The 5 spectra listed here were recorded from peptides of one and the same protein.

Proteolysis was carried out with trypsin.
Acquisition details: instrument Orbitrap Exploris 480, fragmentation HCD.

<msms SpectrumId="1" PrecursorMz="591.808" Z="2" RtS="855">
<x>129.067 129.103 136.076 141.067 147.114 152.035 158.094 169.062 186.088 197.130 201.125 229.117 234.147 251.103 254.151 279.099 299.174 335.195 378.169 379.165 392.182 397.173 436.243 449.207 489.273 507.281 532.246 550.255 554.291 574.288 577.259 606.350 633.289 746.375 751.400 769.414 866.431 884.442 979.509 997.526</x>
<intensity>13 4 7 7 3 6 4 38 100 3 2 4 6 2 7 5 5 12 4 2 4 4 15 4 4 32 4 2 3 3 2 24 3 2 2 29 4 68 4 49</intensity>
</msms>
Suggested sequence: GQIDYVATTSK (firm, 99%)
Assigned peaks: 186.09 = b2, 884.44 = y8, 997.53 = y9, 169.06 = b2-NH3, 507.28 = y5, 769.41 = y7, 606.35 = y6, 436.24 = y4, 335.20 = y3, 136.08 = Y immonium, 234.15 = y2, 299.17 = b3, 279.10 = internal-DY, 397.17 = b4-NH3, 129.10 = y1-H2O, 489.27 = y5-H2O, 979.51 = y9-H2O, 378.17 = internal-DYV, 158.09 = a2, 449.21 = internal-DYVA, 866.43 = y8-H2O, 392.18 = internal-IDY, 229.12 = internal-ID, 147.11 = y1, 554.29 = y10-H2O++, 251.10 = internal-DY-CO, 201.13 = internal-ID-CO, 577.26 = b5, 751.40 = y7-H2O

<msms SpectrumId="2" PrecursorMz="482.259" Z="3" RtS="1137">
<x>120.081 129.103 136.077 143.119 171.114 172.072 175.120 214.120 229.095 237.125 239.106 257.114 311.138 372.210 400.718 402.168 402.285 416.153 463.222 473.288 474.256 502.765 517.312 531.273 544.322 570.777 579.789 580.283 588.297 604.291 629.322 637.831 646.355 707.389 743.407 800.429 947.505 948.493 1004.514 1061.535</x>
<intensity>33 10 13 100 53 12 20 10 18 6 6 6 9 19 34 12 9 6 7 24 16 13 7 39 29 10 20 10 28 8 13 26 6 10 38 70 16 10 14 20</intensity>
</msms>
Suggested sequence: AVVNGGFGPEDVKR (firm, 99%)
Assigned peaks: 143.12 = a2, 800.43 = y7, 171.11 = b2, 531.27 = y10++, 743.41 = y6, 400.72 = y7++, 120.08 = F immonium, 588.30 = y11++, 637.83 = y12++, 175.12 = y1, 1061.54 = y10, 579.79 = y11-NH3++, 372.21 = y6++, 229.10 = internal-NGG, 474.26 = y8++, 947.51 = y8, 1004.51 = y9, 502.77 = y9++, 629.32 = y5-NH3, 172.07 = internal-NG, 214.12 = internal-VN, 402.29 = y3, 517.31 = y4, 646.36 = y5

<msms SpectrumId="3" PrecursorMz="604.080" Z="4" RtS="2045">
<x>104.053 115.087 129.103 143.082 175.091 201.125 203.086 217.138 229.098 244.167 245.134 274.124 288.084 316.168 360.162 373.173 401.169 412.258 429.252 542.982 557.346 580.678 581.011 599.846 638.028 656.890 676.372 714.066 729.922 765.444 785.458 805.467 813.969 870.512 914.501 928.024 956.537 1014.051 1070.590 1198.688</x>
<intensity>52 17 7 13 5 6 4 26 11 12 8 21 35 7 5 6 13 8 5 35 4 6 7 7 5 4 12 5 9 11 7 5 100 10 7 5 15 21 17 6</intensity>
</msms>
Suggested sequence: AAMLDGDLPAFLKGVESGKTPAPK (firm, 99%)
Assigned peaks: 813.97 = y16++, 104.05 = M immonium, 542.98 = y16+++, 288.08 = internal-DGD, 217.14 = internal-ML-CO, 1014.05 = y20++, 274.12 = b3, 1070.59 = y11, 115.09 = a2, 956.54 = y19++, 401.17 = internal-LDGD, 143.08 = b2, 676.37 = y20+++, 244.17 = y2, 765.44 = y15++, 870.51 = y17++, 729.92 = y14++, 412.26 = y4, 245.13 = internal-ML, 914.50 = y9, 581.01 = y17+++ isotope, 599.85 = y12++, 316.17 = internal-PAF, 785.46 = y8, 129.10 = y1-H2O, 580.68 = y17+++, 373.17 = internal-GVES, 1198.69 = y12, 638.03 = y19+++, 714.07 = y21+++, 429.25 = internal-LPAF, 175.09 = internal-AM-CO, 360.16 = internal-MLD, 928.02 = y18++, 557.35 = internal-PAFLK, 203.09 = internal-AM

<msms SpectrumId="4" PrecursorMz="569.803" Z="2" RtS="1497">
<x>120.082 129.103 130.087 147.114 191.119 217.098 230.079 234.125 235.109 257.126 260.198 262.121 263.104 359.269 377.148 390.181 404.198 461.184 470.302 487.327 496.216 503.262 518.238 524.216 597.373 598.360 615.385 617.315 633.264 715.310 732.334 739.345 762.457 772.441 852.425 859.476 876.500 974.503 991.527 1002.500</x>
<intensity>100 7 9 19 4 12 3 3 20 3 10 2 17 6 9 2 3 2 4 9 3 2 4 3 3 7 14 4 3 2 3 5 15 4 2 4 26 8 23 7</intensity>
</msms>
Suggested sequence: FDNFQQVIK (firm, 99%)
Assigned peaks: 120.08 = F immonium, 876.50 = y7, 991.53 = y8, 235.11 = a2, 147.11 = y1, 263.10 = b2, 762.46 = y6, 615.39 = y5, 260.20 = y2, 130.09 = y1-NH3, 487.33 = y4, 377.15 = b3, 974.50 = y8-NH3, 129.10 = y1-H2O, 598.36 = y5-NH3, 359.27 = y3, 470.30 = y4-NH3, 859.48 = y7-NH3, 518.24 = internal-NFQQ, 234.13 = internal-NF-CO, 257.13 = internal-QQ, 230.08 = internal-DN, 404.20 = internal-FQQ, 524.22 = b4, 503.26 = internal-FQQV, 262.12 = internal-NF, 390.18 = internal-NFQ

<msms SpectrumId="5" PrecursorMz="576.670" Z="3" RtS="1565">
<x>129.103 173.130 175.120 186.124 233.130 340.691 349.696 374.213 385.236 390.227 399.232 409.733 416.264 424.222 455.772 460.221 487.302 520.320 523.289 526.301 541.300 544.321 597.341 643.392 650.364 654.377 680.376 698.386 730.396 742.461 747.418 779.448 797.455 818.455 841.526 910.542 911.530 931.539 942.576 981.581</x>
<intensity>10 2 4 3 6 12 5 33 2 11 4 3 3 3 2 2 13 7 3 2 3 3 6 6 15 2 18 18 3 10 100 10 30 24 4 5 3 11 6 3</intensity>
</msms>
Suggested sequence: AGKPATATVLAPYAQLR (firm, 99%)
Assigned peaks: 747.42 = y6, 374.21 = y6++, 797.46 = b9, 818.46 = y7, 680.38 = b8-H2O, 698.39 = b8, 650.36 = y5, 487.30 = y4, 340.69 = b8-H2O++, 931.54 = y8, 390.23 = b9-H2O++, 779.45 = b9-H2O, 597.34 = b7, 910.54 = b10, 349.70 = b8++, 175.12 = y1, 399.23 = b9++, 409.73 = y7++, 186.12 = internal-GK, 730.40 = y6-NH3, 981.58 = b11, 416.26 = y3, 541.30 = internal-PATATV, 526.30 = b6, 460.22 = internal-PYAQ, 455.77 = b10++
Probably mixed in: LPTVVVIQQR, 2+, precursor 576.86. Ions: 544.32 = y4, 643.39 = y5, 742.46 = y6, 841.53 = y7, 942.58 = y8

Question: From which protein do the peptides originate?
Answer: Molybdopterin oxidoreductase (C3Y92_08225, A0A4P6HJE4, Solidesulfovibrio carbinolicus).

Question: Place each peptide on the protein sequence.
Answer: GQIDYVATTSK (48-58), AVVNGGFGPEDVKR (290-303), AAMLDGDLPAFLKGVESGKTPAPK (378-401), FDNFQQVIK (504-512), AGKPATATVLAPYAQLR (583-599).

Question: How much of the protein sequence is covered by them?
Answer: Of 716 residues, they cover 75 (10%).